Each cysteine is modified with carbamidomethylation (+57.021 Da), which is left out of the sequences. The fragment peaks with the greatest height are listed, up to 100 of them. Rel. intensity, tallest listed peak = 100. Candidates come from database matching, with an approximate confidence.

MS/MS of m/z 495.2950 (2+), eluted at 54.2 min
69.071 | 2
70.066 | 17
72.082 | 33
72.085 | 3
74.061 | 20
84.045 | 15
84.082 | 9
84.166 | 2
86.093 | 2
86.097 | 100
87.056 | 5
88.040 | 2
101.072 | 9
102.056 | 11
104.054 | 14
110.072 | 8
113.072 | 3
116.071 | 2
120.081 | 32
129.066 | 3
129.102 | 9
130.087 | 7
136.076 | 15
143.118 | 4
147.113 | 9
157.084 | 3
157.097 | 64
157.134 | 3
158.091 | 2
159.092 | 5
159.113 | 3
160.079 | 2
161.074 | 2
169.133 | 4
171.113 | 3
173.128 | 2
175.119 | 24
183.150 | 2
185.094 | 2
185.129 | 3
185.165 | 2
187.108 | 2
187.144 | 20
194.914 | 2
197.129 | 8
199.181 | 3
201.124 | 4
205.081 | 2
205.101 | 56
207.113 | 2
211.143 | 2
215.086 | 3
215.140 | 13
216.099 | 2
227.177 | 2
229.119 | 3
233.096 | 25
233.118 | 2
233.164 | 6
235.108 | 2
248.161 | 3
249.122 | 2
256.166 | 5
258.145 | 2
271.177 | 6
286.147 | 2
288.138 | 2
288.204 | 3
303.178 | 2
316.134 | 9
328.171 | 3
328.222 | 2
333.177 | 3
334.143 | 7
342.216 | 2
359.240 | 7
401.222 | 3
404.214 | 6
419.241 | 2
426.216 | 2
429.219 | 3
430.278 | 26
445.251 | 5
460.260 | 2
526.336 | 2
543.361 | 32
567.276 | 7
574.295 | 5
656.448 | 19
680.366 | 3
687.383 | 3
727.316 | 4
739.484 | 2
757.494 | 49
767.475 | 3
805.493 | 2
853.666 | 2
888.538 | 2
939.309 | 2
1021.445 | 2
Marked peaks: y1 (175.119) | y2 (288.204) | y3 (359.240) | y4 (430.278) | y5 (543.361) | y6 (656.448) | y7 (757.494) | y8 (888.538) | b2 (233.096) | b3 (334.143) | y1-NH3 (158.091) | y2-NH3 (271.177) | y3-NH3 (342.216) | y5-NH3 (526.336) | y7-H2O (739.484) | b2-H2O (215.086) | b3-H2O (316.134) | b4-H2O (429.219) | a1 (74.061) | a2 (205.101) | internal-LA-CO (157.134) | internal-LA (185.129) | internal-TL-CO (187.144) | internal-TL-H2O (197.129) | internal-LL-CO (199.181) | internal-TL (215.140) | internal-LL (227.177) | internal-LAA (256.166) | internal-TLL (328.222) | imm. L/I (86.097) | imm. M (104.054)
Putative peptide: TMTLLAALR (confidence 99%)
Modified residues: none
Chemical formula: C43H80N12O12S
Calculated mass: 988.5739 Da
Intensity explained: 55%
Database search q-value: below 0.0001
Observed mass: 988.575 Da
Residues the ladder does not order: none

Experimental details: Digestion of the proteins employed trypsin. The data were collected using HCD fragmentation.